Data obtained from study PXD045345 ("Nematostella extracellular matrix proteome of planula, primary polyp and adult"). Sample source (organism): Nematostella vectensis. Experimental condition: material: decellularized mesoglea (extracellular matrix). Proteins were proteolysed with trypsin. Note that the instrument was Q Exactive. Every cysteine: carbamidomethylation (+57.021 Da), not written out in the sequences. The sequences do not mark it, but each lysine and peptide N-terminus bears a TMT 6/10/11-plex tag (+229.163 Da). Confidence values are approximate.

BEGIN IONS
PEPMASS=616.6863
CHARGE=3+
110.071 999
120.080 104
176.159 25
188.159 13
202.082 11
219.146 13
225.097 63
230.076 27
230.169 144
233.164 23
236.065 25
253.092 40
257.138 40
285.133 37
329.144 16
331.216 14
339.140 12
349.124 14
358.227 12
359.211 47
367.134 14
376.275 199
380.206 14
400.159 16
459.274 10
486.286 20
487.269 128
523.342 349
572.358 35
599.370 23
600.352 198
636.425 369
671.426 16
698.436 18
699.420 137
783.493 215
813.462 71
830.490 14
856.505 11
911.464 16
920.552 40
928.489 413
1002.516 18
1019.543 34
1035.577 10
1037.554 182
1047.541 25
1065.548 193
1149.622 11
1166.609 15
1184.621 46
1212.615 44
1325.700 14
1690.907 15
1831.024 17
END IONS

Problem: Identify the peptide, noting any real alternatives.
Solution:
1. EQLVNDHFLFK (very high, 99%)

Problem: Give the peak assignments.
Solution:
ion	m/z
imm H	110.07
imm F	120.08
int(ND-CO)	202.08
int(DH-CO)	225.10
int(ND)	230.08
intact tag	230.17
int(DH)	253.09
int(HF-CO)	257.14
int(HF)	285.13
int(VND)	329.14
a1	331.22
b1	359.21
int(NDH)	367.13
y1	376.28
int(DHF)	400.16
a2	459.27
b2	487.27
y2	523.34
a3	572.36
b3	600.35
y3	636.43
a4	671.43
b4	699.42
y4	783.49
b5	813.46
b6-NH3	911.46
y5	920.55
b6	928.49
y6	1035.58
a7	1037.55
b7-H2O	1047.54
b7	1065.55
y7	1149.62
a8	1184.62
b8	1212.62
b9	1325.70

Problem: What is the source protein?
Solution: Two-domain arginine kinase (I0FXI7), residues 183 to 193; number of other genes with the same peptide: 1.

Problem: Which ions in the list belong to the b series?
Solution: b1, b2, b3, b4, b5, b6, b7, b8 and b9.

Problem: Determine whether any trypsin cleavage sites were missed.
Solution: It has none.